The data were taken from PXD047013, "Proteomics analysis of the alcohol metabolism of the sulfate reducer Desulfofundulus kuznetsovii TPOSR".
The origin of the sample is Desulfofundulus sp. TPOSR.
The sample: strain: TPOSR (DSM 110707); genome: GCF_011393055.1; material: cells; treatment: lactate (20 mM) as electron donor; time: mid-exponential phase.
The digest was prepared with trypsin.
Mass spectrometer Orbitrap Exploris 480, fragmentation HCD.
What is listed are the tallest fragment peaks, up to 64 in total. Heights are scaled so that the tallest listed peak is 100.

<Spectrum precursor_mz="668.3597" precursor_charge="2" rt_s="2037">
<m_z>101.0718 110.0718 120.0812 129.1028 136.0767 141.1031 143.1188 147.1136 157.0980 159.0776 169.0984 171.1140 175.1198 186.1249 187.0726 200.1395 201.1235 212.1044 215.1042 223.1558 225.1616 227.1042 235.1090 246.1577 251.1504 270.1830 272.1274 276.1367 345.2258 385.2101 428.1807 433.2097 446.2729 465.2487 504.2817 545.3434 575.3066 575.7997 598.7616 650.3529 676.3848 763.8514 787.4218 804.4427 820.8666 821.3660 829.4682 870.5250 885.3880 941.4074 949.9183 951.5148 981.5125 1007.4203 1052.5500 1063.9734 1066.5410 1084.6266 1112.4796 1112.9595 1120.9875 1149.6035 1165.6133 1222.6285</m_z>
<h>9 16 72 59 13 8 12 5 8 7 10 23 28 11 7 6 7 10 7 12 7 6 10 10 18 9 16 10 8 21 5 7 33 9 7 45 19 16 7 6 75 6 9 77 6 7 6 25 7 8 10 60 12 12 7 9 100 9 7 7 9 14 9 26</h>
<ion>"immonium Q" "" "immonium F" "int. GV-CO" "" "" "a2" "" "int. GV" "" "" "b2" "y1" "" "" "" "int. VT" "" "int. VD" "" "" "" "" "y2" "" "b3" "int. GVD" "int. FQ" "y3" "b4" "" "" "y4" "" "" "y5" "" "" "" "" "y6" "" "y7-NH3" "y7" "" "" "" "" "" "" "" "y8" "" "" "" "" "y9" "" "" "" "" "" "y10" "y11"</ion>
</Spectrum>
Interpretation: LGVDFQMVTVAR, 99%
Modified residues: none
Elemental formula: C59H98N16O17S
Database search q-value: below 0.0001
From protein: RsbT co-antagonist protein RsbR (SAMN02745219_01309, A0A1M6EWU7)
Residues the ladder does not order: none